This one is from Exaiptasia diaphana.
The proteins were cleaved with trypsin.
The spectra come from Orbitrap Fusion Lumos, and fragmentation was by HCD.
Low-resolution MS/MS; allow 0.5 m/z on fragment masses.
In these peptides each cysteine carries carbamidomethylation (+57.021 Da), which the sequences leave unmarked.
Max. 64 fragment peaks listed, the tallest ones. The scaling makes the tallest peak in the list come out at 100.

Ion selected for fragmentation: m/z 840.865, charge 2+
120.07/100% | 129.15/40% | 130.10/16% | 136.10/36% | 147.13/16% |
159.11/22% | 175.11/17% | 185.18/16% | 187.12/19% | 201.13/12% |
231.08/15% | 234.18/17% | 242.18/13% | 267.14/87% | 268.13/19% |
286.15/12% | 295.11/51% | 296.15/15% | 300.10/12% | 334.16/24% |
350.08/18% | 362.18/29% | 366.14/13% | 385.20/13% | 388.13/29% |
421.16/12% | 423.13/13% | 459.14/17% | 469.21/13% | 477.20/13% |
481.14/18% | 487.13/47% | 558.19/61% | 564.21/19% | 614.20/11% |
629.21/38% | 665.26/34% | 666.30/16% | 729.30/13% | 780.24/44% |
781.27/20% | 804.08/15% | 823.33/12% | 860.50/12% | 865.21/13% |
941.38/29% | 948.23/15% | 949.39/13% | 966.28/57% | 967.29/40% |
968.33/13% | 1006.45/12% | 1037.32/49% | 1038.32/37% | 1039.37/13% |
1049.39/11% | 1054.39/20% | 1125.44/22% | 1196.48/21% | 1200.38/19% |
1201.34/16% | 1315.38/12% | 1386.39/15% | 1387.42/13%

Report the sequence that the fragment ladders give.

Neutral precursor mass: 1679.715 Da, from m/z 840.865 at charge 2+.

y ladder, read from the C-terminal end, beginning with water plus a proton (19.018):
y1 147.13: +128.11 = K/Q
y2 234.18: +87.05 = S
y ion 362.18: +128.00 = possibly K/Q, or A + G (order not shown)
y ion 477.20: +115.02 = D
y ion 564.21: +87.01 = S
y ion 665.26: +101.05 = T
y ion 780.24: +114.98 = D
y ion 966.28: +186.04 = W
y ion 1037.32: +71.04 = A
y ion 1200.38: +163.06 = Y
y ion 1315.38: +115.00 = D
y ion 1386.39: +71.01 = A
Subtract the last y ion from the whole peptide (MH+): 294.33 = possibly F + F, or F + M(+15.99), or M + Y, or M(+15.99) + M(+15.99) (order not shown)

b ions in order from the N-terminus, measured from a proton (1.007):
b2 295.11: +294.10 = possibly F + F, or F + M(+15.99), or M + Y, or M(+15.99) + M(+15.99) (order not shown)
b3 366.14: +71.03 = A
b4 481.14: +115.00 = D

Result: [gap 294.10]ADYAWDTSD[gap 128.00]S(K/Q), incomplete where a mass is shown.

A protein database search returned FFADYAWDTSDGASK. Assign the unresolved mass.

294.10: FF, 294.137 by calculation
128.00: GA, 128.059 by calculation
Calculated mass 1679.710 Da; observed 1679.715 Da.

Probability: 99%
Annotation: 267.14 is a2 | 966.28 is y9 | 295.11 is b2 | 1037.32 is y10 | 780.24 is y8 | 967.29 is y9 iso1 | 129.15 is y1-H2O | 1038.32 is y10 iso1 | 136.10 is imm. Y | 665.26 is y7 | 362.18 is y4 | 159.11 is imm. W | 781.27 is y8 iso1 | 564.21 is y6 | 1200.38 is y11 | 481.14 is b4 | 459.14 is y5-H2O | 234.18 is y2 | 1201.34 is y11 iso1 | 666.30 is y7 iso1 | 147.13 is y1 | 1386.39 is y13 | 477.20 is y5 | 1387.42 is y13 iso1 | 366.14 is b3 | 1315.38 is y12